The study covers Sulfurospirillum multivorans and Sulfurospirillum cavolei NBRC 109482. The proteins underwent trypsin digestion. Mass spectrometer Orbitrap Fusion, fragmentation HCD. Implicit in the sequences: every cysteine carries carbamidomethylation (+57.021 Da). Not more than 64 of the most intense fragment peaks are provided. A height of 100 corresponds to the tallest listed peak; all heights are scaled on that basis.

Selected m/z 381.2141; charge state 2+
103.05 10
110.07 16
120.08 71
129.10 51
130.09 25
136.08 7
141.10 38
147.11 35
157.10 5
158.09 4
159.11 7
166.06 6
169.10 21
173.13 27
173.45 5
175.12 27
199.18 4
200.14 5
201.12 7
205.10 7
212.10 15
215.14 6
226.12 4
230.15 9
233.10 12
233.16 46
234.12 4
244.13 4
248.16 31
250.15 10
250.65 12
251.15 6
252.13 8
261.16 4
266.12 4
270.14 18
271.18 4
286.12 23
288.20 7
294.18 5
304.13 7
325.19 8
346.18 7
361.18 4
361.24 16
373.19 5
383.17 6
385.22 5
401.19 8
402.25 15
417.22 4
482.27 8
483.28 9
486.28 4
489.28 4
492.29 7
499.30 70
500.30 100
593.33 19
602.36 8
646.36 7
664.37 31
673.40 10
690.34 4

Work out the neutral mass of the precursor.
760.414 Da, i.e. (m/z − 1.00728) × 2.

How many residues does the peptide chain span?
Number of residues: 7.

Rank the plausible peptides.
PATMLTK (99%)

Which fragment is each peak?
129.10,y(1)-H2O+
130.09,y(1)-NH3+
141.10,a(2)+
147.11,y(1)+
169.10,b(2)+
230.15,y(2)-H2O+
248.16,y(2)+
252.13,b(3)-H2O+
270.14,b(3)+
286.12,internal ATM-H2O
304.13,internal ATM
346.18,internal TML
361.24,y(3)+
373.19,a(4)+
383.17,b(4)-H2O+
401.19,b(4)+
417.22,internal ATML
492.29,y(4)+
593.33,y(5)+
646.36,y(6)-H2O+
664.37,y(6)+

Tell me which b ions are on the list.
b2, b3 and b4.